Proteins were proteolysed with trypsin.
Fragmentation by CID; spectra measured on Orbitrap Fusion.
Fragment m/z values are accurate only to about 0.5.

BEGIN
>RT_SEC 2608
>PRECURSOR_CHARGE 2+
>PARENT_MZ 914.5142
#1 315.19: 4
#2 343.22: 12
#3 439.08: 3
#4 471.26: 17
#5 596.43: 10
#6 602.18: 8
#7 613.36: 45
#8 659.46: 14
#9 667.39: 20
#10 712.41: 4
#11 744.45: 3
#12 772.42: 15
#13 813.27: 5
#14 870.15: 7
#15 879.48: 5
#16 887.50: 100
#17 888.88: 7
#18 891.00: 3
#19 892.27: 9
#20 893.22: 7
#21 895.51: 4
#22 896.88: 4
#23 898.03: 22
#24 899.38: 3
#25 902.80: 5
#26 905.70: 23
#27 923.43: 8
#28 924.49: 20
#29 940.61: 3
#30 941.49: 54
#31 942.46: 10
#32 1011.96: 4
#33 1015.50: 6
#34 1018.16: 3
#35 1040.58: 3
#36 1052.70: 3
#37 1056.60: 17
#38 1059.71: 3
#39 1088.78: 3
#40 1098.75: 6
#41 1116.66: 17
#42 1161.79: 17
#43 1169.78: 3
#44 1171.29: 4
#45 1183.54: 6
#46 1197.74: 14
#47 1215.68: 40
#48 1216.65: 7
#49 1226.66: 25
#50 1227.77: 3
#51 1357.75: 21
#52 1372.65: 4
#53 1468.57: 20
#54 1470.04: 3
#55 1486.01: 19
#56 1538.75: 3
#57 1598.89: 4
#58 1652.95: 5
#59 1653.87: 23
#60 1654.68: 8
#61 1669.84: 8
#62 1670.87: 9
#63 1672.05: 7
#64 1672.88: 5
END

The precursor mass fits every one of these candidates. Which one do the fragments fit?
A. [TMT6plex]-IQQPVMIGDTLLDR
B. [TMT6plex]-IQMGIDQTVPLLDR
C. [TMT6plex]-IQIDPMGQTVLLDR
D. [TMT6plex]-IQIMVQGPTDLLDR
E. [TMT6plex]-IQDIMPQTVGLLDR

B, sequence [TMT6plex]-IQMGIDQTVPLLDR.

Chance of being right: 0.99
Labelled peaks: {"315.19": "a1", "343.22": "b1", "471.26": "b2 or y8^2", "596.43": "y5-NH3", "602.18": "b3", "613.36": "y5", "659.46": "b4", "712.41": "y6", "744.45": "a5", "772.42": "b5", "887.50": "b6", "905.70": "parent-H2O^2", "924.49": "y8-NH3", "941.49": "y8", "942.46": "y8+i", "1015.50": "b7", "1056.60": "y9", "1116.66": "b8", "1169.78": "y10", "1197.74": "b9-H2O", "1215.68": "b9", "1216.65": "b9+i", "1226.66": "y11", "1227.77": "y11+i", "1357.75": "y12", "1538.75": "b12", "1653.87": "b13", "1654.68": "b13+i"}